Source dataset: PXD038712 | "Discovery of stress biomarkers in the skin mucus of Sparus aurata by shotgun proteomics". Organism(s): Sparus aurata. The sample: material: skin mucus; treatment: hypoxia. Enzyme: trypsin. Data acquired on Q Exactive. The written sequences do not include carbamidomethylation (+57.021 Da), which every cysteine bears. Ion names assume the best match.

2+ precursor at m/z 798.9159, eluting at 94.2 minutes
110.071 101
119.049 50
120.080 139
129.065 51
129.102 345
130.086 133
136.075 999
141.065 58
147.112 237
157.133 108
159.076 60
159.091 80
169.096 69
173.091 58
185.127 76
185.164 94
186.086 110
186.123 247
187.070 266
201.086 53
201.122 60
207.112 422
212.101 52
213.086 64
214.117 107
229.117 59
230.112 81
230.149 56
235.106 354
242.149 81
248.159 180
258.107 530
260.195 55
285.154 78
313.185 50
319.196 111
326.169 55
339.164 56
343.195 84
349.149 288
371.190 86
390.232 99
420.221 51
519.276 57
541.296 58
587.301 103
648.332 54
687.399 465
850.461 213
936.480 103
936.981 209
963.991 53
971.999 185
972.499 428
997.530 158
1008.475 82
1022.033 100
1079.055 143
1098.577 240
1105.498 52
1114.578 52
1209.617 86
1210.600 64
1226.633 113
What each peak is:
  147.112 y1
  260.195 y2
  687.399 y7
  850.461 y8
  997.530 y9
  1098.577 y10
  1226.633 y11
  187.070 b2
  258.107 b3
  371.190 b4
  129.102 y1-H2O
  130.086 y1-NH3
  1209.617 y11-NH3
  159.076 a2
  230.112 a3
  343.195 a4
  157.133 int. AL-CO
  173.091 int. TA
  185.127 int. AL
  201.086 int. EA
  242.149 int. LQ
  313.185 int. ALQ
  541.296 int. PTGTAL
  120.080 immonium F
  136.075 immonium Y
Top candidate: GEALQTFYPTGTALK
Confidence: firm
Modifications: none
Intensity explained: 51%
Bonds covered: 9 of 14
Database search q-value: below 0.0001
Protein: Apoptotic protease-activating factor 1 (APAF1, A0A671VQ00)
Observed mass: 1595.817 Da
Order not fixed by the main ion series: G1-E2, P9-A13